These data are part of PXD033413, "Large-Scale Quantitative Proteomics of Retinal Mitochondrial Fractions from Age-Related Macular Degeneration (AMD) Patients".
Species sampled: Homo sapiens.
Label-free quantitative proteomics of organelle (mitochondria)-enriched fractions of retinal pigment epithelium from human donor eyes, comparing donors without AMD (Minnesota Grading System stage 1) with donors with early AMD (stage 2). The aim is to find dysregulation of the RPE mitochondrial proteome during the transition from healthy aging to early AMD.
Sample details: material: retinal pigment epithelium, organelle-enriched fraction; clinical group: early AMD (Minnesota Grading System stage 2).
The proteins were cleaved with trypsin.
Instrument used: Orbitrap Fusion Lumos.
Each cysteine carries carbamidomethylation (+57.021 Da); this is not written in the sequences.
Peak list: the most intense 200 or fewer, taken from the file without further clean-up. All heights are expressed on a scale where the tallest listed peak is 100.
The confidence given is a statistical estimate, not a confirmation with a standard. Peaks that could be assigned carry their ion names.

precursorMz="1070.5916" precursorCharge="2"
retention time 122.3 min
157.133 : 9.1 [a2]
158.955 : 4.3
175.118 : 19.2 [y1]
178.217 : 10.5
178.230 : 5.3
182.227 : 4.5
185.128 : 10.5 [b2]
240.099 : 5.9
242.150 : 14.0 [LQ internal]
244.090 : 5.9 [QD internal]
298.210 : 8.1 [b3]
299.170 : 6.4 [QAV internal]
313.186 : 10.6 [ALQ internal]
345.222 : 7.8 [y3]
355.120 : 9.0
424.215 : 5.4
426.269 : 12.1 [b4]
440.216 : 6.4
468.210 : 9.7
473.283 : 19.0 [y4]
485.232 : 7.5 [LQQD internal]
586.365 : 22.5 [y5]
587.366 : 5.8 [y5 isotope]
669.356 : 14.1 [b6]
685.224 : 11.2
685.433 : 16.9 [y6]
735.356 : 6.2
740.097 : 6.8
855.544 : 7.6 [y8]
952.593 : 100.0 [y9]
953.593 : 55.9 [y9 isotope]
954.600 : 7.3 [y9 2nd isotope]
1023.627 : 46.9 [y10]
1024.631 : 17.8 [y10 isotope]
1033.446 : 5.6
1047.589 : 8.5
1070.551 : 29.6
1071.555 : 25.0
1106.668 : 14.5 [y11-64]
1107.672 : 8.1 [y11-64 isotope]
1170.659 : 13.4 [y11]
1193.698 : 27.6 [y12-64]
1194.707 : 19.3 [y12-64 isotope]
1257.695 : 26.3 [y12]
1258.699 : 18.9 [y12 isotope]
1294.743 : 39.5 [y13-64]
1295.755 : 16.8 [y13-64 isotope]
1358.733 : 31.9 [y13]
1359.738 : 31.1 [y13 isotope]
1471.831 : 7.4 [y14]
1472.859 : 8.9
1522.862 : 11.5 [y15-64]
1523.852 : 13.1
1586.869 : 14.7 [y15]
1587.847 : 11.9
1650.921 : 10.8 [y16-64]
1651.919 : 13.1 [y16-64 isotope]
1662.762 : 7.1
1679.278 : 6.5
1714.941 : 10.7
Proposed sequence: LALQQDLTSM(+15.99)APGLVIQAVR - 99%
PTMs: oxidation on M10 | Theoretical neutral mass: 2139.1722 Da | Precursor mass error: -1.6 ppm | Bond coverage: 16 of 19 | Protein match: Erlin-2 (ERLIN2, O94905) | Measured neutral mass: 2139.169 Da | Residues whose order the peaks leave open: L1-A2, G13-L14, A18-V19